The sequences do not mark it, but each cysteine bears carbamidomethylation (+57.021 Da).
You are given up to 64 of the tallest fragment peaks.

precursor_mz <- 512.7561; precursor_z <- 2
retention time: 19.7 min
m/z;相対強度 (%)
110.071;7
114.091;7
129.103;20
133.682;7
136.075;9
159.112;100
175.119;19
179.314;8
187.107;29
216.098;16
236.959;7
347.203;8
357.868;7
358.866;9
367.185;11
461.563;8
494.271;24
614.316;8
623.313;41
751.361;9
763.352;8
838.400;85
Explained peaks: a2 = 159.112; y7 = 838.400; y5 = 623.313; b2 = 187.107; y4 = 494.271; y1 = 175.119; internal SQ = 216.098; y6-H2O++ = 367.185; y3 = 347.203
Call: SVSQEFATR, 99%
PTMs: none
Monoisotopic mass: 1023.4985 Da
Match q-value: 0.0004
Observed mass: 1023.498 Da

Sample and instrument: The sample: organism: Plasmodium falciparum. Digestion was done with trypsin. Which fragmentation method? HCD.